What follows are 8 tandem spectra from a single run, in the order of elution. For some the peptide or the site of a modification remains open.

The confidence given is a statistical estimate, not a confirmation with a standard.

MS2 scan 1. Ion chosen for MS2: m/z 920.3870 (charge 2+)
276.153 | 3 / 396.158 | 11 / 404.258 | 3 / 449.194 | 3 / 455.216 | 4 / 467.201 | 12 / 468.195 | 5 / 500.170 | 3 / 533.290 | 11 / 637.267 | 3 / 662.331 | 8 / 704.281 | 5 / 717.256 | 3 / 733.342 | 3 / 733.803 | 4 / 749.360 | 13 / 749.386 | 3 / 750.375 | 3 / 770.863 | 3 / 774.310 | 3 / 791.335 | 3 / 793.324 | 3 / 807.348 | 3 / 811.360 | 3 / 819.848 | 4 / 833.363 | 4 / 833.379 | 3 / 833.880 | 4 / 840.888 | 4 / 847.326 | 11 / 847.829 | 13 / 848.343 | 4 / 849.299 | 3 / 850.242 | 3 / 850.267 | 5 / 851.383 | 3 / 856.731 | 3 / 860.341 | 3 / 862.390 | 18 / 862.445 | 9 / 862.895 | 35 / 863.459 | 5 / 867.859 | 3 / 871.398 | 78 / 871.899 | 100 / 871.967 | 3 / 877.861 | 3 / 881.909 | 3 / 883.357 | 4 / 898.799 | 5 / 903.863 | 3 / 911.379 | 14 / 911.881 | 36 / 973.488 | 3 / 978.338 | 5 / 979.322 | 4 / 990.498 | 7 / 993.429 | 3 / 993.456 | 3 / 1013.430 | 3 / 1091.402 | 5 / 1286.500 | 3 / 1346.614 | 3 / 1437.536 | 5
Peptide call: SNGHAS(ph)TDQLSEEKEK, probability 65%; else SNGHAST(ph)DQLSEEKEK, probability 35%
Too few site-determining ions to place the modification firmly.
From protein: Ras-related protein Rab-27A (RAB27A, P51159)
Organism: Homo sapiens
Measured neutral mass: 1838.759 Da
Fragment ions (first sequence):
276.153 y2+
533.290 y4+
662.331 y5+
749.360 y6+
862.445 y7+
990.498 y8+
791.335 y13++
819.848 y14++
396.158 b4+
467.201 b5+
850.267 b8+
978.338 b9+
1091.402 b10+
847.326 b15++
973.488 y8-NH3+
1346.614 y12-H3PO4+
770.863 y14-H3PO4++
867.859 y15-H2O++
449.194 b5-H2O+
637.267 b7-H3PO4+
993.429 b10-H3PO4+
774.310 b14-NH3++
871.398 prec-H3PO4++
911.379 prec-H2O++
911.881 prec-NH3++
847.829 b15++ isotope
871.899 prec-H3PO4++ isotope

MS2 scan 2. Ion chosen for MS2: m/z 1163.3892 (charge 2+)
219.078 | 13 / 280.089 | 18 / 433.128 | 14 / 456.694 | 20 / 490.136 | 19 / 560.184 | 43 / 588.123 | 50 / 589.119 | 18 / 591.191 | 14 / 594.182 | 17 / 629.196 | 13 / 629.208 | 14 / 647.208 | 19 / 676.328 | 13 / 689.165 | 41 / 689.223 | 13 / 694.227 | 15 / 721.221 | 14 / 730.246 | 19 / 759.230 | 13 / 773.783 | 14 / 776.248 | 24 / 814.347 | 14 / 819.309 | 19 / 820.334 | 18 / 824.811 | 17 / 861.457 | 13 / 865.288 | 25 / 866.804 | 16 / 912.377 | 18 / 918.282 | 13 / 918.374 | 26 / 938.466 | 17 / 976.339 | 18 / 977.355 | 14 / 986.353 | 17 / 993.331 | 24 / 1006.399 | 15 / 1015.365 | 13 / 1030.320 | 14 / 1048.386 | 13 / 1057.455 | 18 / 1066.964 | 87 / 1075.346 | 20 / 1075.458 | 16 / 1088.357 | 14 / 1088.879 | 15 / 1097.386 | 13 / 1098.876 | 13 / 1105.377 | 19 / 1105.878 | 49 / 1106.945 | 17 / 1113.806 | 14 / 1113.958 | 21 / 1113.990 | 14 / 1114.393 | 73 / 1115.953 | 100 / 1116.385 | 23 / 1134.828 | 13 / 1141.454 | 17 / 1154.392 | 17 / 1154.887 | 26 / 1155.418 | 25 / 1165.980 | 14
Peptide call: EEGEDSM(ox)AQEEKEETGDDS(ph)D, probability 75%; else EEGEDSM(ox)AQEEKEET(ph)GDDSD, probability 15%
Too few site-determining ions to place the modification firmly.
From protein: WD repeat-containing protein 55 (WDR55, Q9H6Y2)
Organism: Homo sapiens
Measured neutral mass: 2324.764 Da
Fragment ions (first sequence):
588.123 y5+
689.165 y6+
1075.346 y9+
1098.876 y19++
560.184 b5+
865.288 b8+
819.309 b14++
490.136 y5-H3PO4+
591.191 y6-H3PO4+
594.182 y10-NH3++
629.208 b6-H2O+
1088.357 b19-NH3++
1114.393 prec-H3PO4++
1154.392 prec-H2O++
1154.887 prec-H2O++ isotope

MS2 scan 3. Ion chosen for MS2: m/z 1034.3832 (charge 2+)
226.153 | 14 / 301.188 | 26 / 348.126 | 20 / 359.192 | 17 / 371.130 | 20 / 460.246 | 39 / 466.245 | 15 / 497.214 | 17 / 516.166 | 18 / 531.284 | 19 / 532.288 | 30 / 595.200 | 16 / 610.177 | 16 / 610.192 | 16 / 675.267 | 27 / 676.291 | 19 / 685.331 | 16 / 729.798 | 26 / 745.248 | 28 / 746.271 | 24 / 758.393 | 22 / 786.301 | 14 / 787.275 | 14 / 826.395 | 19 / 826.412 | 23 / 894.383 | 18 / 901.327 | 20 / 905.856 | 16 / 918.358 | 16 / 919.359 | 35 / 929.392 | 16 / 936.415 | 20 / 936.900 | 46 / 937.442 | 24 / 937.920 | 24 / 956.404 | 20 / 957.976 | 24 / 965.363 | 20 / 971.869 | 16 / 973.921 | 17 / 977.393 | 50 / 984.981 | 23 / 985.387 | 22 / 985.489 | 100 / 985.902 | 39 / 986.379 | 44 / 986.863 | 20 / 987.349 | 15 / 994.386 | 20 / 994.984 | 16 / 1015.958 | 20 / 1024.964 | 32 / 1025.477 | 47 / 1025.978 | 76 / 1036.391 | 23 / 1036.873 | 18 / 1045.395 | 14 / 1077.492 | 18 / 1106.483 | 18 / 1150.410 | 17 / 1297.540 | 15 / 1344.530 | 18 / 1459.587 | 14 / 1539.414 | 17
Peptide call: AAS(ph)DGQYENQS(ph)PEATSPR, probability 90%
Calculated monoisotopic mass: 2066.7620 Da
From protein: Tensin-1 (TNS1, Q9HBL0)
Organism: Homo sapiens
Measured neutral mass: 2066.752 Da
Fragment ions:
460.246 y4+
531.284 y5+
729.798 y12++
610.192 b6+
826.412 y8-H3PO4+
675.267 b7-H3PO4+
918.358 b9-H3PO4+
985.387 prec-H3PO4++

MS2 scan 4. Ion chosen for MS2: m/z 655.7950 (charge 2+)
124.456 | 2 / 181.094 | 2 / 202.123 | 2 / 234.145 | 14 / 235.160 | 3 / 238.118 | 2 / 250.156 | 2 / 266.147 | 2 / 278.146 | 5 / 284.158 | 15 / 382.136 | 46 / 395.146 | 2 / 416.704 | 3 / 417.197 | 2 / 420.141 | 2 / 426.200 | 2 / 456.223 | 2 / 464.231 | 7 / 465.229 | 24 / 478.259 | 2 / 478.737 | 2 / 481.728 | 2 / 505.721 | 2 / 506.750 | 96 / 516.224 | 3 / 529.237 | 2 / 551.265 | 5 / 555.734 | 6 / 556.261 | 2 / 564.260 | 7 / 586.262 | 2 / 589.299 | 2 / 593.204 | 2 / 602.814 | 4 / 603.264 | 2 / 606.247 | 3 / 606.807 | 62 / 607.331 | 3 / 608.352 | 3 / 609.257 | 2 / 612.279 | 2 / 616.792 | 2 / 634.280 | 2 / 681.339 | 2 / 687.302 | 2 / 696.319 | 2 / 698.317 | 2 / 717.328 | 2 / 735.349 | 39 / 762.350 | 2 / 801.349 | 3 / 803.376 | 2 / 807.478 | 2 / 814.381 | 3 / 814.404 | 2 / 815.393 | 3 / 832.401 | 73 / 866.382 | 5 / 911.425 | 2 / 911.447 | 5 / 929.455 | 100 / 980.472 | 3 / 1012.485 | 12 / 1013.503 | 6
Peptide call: SLT(ph)PPPSSTESK, probability 99%
Calculated monoisotopic mass: 1309.5803 Da
From protein: Transcription factor 20 (TCF20, Q9UGU0)
Organism: Homo sapiens
Measured neutral mass: 1309.575 Da
Fragment ions:
234.145 y2+
464.231 y4+
551.265 y5+
735.349 y7+
832.401 y8+
416.704 y8++
929.455 y9+
465.229 y9++
555.734 y10++
612.279 y11++
382.136 b3+
911.447 y9-H2O+
456.223 y9-H2O++
1012.485 y10-H3PO4+
506.750 y10-H3PO4++
284.158 b3-H3PO4+
478.259 b5-H3PO4+
606.807 prec-H3PO4++

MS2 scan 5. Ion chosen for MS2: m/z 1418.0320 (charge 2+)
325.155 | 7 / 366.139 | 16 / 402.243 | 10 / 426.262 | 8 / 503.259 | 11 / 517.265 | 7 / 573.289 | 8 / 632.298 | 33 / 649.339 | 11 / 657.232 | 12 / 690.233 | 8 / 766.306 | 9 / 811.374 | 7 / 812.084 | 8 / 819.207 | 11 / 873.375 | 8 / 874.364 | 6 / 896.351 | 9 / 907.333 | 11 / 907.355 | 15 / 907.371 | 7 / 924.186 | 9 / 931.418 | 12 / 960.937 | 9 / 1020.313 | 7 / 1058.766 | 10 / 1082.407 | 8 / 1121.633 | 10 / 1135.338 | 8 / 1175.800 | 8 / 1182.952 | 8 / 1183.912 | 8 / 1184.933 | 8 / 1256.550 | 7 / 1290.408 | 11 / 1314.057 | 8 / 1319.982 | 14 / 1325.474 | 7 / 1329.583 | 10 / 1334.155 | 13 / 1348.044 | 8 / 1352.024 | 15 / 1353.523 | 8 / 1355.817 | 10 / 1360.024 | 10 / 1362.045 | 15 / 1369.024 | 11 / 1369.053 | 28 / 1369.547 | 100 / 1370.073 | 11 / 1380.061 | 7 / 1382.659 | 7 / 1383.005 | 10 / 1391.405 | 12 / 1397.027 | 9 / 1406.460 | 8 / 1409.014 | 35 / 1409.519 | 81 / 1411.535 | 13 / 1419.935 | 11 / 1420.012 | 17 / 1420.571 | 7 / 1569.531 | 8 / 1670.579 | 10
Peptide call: EAAAES(ph)DRELNEDDSTDC(cam)DDDVQR, probability 65%; else EAAAESDRELNEDDS(ph)TDC(cam)DDDVQR, probability 20%
Too few site-determining ions to place the modification firmly.
From protein: E3 ubiquitin-protein ligase RNF139 (RNF139, Q8WU17)
Organism: Homo sapiens
Measured neutral mass: 2834.049 Da
Fragment ions (first sequence):
402.243 y3+
517.265 y4+
632.298 y5+
907.355 y7+
1325.474 y11+
1569.531 y13+
1353.523 y23++
907.333 b16++
325.155 b4-H2O+
1369.053 prec-H3PO4++
1409.014 prec-H2O++
1409.519 prec-NH3++

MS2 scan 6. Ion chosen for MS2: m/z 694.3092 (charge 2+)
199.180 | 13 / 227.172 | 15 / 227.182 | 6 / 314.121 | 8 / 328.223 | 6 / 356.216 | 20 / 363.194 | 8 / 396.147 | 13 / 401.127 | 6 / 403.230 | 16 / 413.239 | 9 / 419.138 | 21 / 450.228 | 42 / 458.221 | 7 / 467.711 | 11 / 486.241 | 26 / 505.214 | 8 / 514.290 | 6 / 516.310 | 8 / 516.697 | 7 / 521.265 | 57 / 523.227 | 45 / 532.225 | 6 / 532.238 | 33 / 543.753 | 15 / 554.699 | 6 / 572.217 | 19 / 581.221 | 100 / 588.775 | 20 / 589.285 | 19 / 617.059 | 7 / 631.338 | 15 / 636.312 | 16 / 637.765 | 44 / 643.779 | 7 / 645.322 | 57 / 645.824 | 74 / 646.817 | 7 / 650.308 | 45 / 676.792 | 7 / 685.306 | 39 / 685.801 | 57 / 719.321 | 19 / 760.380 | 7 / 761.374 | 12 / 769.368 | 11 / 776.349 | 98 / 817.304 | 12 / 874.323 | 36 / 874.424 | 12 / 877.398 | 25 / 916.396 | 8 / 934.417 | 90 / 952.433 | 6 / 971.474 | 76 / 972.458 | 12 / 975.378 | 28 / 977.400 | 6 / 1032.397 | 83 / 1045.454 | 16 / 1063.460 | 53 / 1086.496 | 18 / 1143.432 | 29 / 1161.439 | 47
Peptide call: LLEGTGS(ph)EASSTR, probability 99%
Calculated monoisotopic mass: 1386.6028 Da
From protein: Leukotriene B4 receptor 1 (LTB4R, Q15722)
Organism: Homo sapiens
Measured neutral mass: 1386.604 Da
Fragment ions:
363.194 y3+
450.228 y4+
521.265 y5+
650.308 y6+
817.304 y7+
874.323 y8+
975.378 y9+
1032.397 y10+
516.697 y10++
1161.439 y11+
581.221 y11++
637.765 y12++
227.172 b2+
356.216 b3+
413.239 b4+
514.290 b5+
719.321 y7-H3PO4+
776.349 y8-H3PO4+
877.398 y9-H3PO4+
934.417 y10-H3PO4+
467.711 y10-H3PO4++
1063.460 y11-H3PO4+
1143.432 y11-H2O+
532.238 y11-H3PO4++
572.217 y11-H2O++
588.775 y12-H3PO4++
769.368 b8-H3PO4+
199.180 a2+
328.223 a3+
645.322 prec-H3PO4++
685.306 prec-H2O++
685.801 prec-NH3++
645.824 prec-H3PO4++ isotope
Probably mixed in: SSEDPNEDIVER/2 at m/z 695.31, with y3+ 403.230, b4+ 419.138, y4+ 516.310, y5+ 631.338, y6+ 760.380, y7+ 874.424, y8+ 971.474, y9+ 1086.496

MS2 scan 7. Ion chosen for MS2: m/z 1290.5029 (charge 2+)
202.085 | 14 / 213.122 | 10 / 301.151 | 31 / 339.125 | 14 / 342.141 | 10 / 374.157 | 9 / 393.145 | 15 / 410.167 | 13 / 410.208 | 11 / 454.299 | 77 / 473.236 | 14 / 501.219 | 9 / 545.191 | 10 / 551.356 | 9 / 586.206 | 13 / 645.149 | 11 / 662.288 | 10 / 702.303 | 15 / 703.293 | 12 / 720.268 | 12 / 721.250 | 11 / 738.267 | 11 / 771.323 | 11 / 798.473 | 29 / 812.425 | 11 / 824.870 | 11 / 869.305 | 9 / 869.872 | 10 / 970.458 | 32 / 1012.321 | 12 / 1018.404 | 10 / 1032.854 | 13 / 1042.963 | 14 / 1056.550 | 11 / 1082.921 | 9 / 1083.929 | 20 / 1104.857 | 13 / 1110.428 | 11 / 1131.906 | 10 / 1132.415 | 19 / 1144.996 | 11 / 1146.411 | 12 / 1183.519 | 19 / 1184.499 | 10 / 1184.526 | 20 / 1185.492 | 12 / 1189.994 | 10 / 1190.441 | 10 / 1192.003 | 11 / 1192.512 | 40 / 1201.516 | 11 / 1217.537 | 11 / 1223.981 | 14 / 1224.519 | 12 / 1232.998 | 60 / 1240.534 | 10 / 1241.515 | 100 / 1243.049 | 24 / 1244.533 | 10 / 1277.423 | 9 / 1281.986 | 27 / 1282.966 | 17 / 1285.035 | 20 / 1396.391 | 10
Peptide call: NSVQSGES(ph)DS(ph)DEEEESKEPPIK, probability 80%; else NSVQS(ph)GESDS(ph)DEEEESKEPPIK, probability 5%
Too few site-determining ions to place the modification firmly.
From protein: E3 ubiquitin-protein ligase MYCBP2 (MYCBP2, O75592)
Organism: Homo sapiens
Measured neutral mass: 2578.991 Da
Fragment ions (first sequence):
454.299 y4+
798.473 y7+
1056.550 y9+
202.085 b2+
301.151 b3+
702.303 b7+
869.305 b8+
1131.906 y19-NH3++
1184.499 y21-H3PO4++
771.323 b8-H3PO4+
1241.515 prec-H3PO4++
1281.986 prec-NH3++
1132.415 y19-NH3++ isotope

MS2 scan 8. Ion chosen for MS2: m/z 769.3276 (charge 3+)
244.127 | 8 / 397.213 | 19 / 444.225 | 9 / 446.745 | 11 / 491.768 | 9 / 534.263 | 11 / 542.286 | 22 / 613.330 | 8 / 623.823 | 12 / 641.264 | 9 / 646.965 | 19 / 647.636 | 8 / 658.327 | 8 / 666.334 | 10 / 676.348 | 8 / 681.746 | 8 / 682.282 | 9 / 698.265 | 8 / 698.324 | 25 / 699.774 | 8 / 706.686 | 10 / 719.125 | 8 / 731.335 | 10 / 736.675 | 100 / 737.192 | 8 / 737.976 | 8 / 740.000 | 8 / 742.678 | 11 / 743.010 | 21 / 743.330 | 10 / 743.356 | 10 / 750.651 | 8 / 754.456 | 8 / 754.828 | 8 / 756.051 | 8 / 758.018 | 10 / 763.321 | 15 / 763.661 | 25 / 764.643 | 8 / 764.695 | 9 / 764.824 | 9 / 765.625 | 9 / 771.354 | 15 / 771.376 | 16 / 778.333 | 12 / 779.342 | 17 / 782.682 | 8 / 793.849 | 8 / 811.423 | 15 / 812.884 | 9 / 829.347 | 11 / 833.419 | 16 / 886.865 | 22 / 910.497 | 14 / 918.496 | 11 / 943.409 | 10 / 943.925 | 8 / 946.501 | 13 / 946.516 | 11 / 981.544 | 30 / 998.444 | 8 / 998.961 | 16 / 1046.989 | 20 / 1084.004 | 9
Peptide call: SPPRPSPGGLHYS(ph)DEDIC(cam)NK, probability 90%; else SPPRPSPGGLHY(ph)SDEDIC(cam)NK, probability 10%
Too few site-determining ions to place the modification firmly.
Calculated monoisotopic mass: 2304.9835 Da
From protein: Protein sidekick-1 (SDK1, Q7Z5N4)
Organism: Homo sapiens
Measured neutral mass: 2304.961 Da
Fragment ions (first sequence):
534.263 y4+
778.333 y6+
833.419 b9+
946.516 b10+
542.286 b11++
623.823 b12++
764.824 b14++
829.347 b15++
886.865 b16++
943.409 b17++
244.127 y2-NH3+
793.849 y14-H3PO4++
658.327 b13-H3PO4++
698.324 b13-H2O++
736.675 prec-H3PO4+++
763.321 prec-H2O+++
763.661 prec-NH3+++

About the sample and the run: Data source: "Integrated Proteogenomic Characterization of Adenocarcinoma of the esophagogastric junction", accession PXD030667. organism=Homo sapiens. Digestion protease: trypsin. Analysis was carried out on autoflex.